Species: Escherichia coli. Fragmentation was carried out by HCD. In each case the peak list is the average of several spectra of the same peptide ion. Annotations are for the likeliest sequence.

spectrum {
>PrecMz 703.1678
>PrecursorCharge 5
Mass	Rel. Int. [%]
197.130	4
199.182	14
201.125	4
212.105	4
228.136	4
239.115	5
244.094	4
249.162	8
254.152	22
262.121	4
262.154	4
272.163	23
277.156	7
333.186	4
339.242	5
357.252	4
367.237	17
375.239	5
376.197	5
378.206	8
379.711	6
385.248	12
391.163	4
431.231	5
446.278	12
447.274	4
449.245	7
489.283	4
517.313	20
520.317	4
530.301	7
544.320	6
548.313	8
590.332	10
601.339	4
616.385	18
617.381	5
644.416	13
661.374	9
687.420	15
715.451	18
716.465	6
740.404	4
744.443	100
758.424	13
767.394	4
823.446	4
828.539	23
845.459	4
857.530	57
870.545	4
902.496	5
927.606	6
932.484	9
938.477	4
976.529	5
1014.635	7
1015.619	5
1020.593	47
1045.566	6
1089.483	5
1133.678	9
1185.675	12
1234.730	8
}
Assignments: 744.443 b7-NH3, 758.424 y7, 590.332 y5, 661.374 y6, 932.484 y9, 1045.566 y10, 379.711 y7^2, 376.197 y3, 845.459 y8, 489.283 y4, 262.154 y2, 740.404 y7-H2O
Assignment: AKIITHPNFN[+0.9840]GN[+0.9840]TLDN[+0.9840]DIMLIKLSSPATLNSR
Confidence: 0.30
Could also be: AKIITHPN[+0.9840]FN[+0.9840]GNTLDN[+0.9840]DIMLIKLSSPATLNSR (0.30); AKIITHPN[+0.9840]FN[+0.9840]GN[+0.9840]TLDNDIMLIKLSSPATLNSR (0.25); AKIITHPN[+0.9840]FNGN[+0.9840]TLDN[+0.9840]DIMLIKLSSPATLNSR (0.05)
Localization is not certain.